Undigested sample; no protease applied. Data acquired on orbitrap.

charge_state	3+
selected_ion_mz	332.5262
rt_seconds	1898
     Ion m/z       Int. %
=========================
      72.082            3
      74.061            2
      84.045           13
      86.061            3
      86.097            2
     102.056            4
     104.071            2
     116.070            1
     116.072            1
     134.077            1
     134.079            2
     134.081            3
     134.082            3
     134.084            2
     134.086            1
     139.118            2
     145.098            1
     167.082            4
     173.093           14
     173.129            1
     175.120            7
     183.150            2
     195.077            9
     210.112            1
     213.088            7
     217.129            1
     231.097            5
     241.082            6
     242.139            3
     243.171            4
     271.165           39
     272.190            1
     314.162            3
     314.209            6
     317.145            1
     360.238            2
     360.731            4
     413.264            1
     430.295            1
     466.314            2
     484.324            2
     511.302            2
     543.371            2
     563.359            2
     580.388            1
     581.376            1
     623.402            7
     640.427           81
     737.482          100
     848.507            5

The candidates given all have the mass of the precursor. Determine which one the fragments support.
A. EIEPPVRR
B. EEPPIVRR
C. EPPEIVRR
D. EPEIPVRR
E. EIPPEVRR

B: EEPPIVRR. For the b and y ions, the match counts are 2 for A, 6 for B, 4 for C, 3 for D and 2 for E.

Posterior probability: 98%
Explained peaks:
mz,ion
72.082,V immonium
84.045,E-H2O immonium
86.097,L/I immonium
102.056,a1
175.120,y1
231.097,a2
241.082,b2-H2O
272.190,y4^2+
360.731,y6-NH3^2+
413.264,y3-NH3
430.295,y3
466.314,int PIVR
543.371,y4
623.402,y5-NH3
640.427,y5
737.482,y6
848.507,y7-H2O